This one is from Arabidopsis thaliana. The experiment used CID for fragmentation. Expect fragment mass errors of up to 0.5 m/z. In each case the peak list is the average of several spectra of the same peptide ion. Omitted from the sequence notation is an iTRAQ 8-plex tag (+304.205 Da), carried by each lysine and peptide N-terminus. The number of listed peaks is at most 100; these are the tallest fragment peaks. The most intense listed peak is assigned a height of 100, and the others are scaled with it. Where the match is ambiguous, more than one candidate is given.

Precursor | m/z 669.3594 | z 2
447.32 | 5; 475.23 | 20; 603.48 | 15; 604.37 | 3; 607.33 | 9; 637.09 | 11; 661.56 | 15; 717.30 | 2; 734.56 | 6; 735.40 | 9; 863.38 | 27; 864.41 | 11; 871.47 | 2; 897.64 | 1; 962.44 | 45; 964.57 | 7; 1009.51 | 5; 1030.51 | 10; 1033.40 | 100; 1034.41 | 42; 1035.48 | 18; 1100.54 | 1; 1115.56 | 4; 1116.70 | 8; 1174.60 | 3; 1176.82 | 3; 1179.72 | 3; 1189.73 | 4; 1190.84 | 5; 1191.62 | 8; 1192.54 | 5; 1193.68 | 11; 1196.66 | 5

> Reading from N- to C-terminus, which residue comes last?
Residue: arginine (R).

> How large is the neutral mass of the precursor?
Multiplying (m/z − 1.00728) by 2 gives a neutral mass of 1336.704 Da.

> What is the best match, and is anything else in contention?
AVQEYNGPR (near certain, 98%)

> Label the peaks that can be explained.
  735.40 y6
  863.38 y7
  962.44 y8
  475.23 b2
  603.48 b3
  1009.51 b6
  717.30 y6-18
  447.32 a2
  604.37 b3 isotope
  864.41 y7 isotope

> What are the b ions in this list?
b2, b3 and b6.